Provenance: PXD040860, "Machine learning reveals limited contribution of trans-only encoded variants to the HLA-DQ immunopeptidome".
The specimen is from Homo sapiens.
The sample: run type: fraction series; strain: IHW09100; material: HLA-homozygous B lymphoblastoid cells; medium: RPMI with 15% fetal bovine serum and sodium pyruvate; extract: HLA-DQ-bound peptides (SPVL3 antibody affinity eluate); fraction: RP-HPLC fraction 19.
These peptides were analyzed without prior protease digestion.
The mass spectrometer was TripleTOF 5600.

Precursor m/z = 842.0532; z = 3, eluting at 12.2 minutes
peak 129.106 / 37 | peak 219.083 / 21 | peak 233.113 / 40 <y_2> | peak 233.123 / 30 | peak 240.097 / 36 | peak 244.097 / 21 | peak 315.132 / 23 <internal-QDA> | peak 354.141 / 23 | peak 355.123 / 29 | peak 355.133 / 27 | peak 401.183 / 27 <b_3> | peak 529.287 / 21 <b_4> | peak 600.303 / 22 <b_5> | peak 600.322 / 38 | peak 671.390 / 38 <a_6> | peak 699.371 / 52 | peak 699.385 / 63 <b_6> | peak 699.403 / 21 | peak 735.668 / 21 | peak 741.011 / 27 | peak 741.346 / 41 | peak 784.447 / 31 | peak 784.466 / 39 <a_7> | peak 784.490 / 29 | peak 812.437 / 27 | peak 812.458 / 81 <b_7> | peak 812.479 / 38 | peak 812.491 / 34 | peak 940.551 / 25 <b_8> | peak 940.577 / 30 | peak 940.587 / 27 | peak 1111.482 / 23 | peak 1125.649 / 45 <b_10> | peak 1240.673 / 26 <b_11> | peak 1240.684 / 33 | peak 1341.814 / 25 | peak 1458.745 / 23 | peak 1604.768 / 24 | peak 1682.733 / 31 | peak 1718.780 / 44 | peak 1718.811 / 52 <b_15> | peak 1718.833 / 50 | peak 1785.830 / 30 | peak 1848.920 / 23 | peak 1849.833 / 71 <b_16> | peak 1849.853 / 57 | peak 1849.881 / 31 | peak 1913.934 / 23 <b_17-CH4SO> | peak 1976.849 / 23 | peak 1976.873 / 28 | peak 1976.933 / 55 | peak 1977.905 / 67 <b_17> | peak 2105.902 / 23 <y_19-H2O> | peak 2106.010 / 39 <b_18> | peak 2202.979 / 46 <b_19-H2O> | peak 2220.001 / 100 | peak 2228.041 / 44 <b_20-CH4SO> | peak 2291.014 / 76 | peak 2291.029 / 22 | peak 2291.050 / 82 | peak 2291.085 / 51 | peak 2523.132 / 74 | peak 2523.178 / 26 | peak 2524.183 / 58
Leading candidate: [Acetyl]-SDRKAVIKNADM[Oxidation]SEDMQQDAVD
Confidence: highly likely
Alternatives: [Acetyl]-SDRKAVIKNADMSEDM[Oxidation]QQDAVD - less likely
Modified residues: acetylation on the N-terminus and oxidation on M12
Molecular formula: C100H166N30O42S2
Error: +6.3 ppm
Intensity explained: 33%
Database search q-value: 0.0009
Protein: Dynein light chain 2, cytoplasmic (DYNLL2, Q96FJ2)
Residues whose order the peaks leave open: S1-R3, N9-A10, M12-D15, D19-A20, V21-D22